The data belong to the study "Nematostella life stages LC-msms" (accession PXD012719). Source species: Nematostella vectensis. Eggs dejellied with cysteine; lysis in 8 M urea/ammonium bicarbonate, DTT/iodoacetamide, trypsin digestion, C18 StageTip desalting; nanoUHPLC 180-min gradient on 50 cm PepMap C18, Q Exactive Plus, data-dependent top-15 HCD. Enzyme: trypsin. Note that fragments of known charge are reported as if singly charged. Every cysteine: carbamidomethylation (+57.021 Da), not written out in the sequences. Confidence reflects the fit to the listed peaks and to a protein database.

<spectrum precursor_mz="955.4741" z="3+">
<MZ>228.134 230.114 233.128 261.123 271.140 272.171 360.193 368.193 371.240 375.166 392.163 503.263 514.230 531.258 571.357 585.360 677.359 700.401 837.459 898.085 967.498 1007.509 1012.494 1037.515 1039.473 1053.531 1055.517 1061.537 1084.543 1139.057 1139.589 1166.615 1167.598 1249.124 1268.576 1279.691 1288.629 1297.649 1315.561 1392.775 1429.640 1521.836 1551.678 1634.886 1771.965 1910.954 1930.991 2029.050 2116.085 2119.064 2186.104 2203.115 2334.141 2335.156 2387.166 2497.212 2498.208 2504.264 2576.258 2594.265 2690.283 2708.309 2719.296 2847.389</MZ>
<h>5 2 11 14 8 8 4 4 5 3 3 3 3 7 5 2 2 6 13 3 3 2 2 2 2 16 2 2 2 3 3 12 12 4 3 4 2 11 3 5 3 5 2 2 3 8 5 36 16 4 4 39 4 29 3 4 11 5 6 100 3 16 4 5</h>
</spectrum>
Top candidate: (+43.01)-INPYMSSPCHIELILSEHETVVPR (80%)
Interpreted peaks: int(PY-CO) = 233.128 | int(PY) = 261.123 | b2 = 271.140 | y2 = 272.171 | b3 = 368.193 | y3 = 371.240 | int(NPY) = 375.166 | int(PYM) = 392.163 | a4 = 503.263 | b4-NH3 = 514.230 | b4 = 531.258 | y5 = 571.357 | y6 = 700.401 | y7 = 837.459 | y9 = 1053.531 | y10 = 1166.615 | y20++ = 1167.598 | y21++ = 1249.124 | y11 = 1279.691 | b22-NH3++ = 1288.629 | y22++ = 1297.649 | y12 = 1392.775 | y13 = 1521.836 | y14 = 1634.886 | y15 = 1771.965 | y17 = 2029.050 | y18 = 2116.085 | y19-NH3 = 2186.104 | y19 = 2203.115 | y20 = 2334.141 | y21 = 2497.212 | y21 13C = 2498.208 | y22 = 2594.265 | b23 = 2690.283 | y23 = 2708.309